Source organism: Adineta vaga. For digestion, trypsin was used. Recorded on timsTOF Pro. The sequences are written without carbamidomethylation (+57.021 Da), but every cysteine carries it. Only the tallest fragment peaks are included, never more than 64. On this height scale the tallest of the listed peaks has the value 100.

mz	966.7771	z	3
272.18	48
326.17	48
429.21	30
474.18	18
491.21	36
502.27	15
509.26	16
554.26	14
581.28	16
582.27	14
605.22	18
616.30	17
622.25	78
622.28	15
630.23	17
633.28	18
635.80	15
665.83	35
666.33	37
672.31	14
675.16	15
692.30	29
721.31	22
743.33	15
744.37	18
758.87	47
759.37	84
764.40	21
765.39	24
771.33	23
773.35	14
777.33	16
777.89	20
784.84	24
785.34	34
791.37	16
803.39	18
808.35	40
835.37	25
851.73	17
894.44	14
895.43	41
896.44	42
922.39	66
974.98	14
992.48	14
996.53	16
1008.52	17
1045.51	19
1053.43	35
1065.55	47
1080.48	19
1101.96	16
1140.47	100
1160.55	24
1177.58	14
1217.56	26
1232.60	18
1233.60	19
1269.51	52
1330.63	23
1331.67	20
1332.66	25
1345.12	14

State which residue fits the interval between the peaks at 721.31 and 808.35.
Observed 87.04, residue mass 87.03, matched to serine (S).

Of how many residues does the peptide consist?
The peptide is 24 residues long.

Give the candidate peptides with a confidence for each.
WILFDCPIDAVWIESMNSVMDDNK
Confidence: firm, 99%
Not ruled out: nothing close

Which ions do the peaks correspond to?
a2	272.18
int(PID)	326.17
int(WIE)	429.21
y4-NH3	474.18
y4	491.21
y5-NH3	605.22
y5	622.25
y6	721.31
y13++	784.84
y13++ isotope	785.34
y7	808.35
b6	835.37
y8	922.39
b8	1045.51
y9	1053.43
y10	1140.47
b9	1160.55
y11	1269.51
b11	1330.63